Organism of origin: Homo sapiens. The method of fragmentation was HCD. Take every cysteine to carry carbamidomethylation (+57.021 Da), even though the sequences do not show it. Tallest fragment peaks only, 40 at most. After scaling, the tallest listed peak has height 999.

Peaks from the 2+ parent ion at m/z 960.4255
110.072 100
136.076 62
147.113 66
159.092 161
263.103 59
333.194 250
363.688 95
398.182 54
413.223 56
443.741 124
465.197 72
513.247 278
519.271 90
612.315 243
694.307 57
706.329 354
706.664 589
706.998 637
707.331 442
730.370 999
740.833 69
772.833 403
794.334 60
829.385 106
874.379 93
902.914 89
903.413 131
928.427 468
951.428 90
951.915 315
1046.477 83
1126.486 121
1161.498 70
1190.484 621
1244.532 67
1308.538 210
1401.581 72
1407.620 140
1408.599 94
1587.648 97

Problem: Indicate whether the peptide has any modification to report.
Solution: Yes, the peptide is modified: oxidation on M6.

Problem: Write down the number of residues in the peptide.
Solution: The peptide is 15 residues long.

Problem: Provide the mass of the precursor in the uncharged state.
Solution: Using (m/z − 1.00728) × 2, the mass is 1918.836 Da.

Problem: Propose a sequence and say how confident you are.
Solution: DFIHVM[Oxidation]DNSDPNWWK, 99%

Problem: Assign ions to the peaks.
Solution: 147.11: y1; 333.19: y2; 519.27: y3; 730.37: y5; 1046.48: y8; 1161.50: y9; 1308.54: y10; 772.83: y12++; 829.39: y13++; 902.91: y14++; 263.10: b2; 513.25: b4; 612.32: b5; 874.38: b7; 1190.48: b10; 1401.58: b12; 1587.65: b13; 794.33: b13++; 1244.53: y10-CH4SO; 740.83: y12-CH4SO++; 1126.49: b10-CH4SO; 928.43: parent-CH4SO++; 951.43: parent-H2O++; 951.92: parent-NH3++; 398.18: int(PNW); 110.07: H immonium; 159.09: W immonium; 903.41: y14++ isotope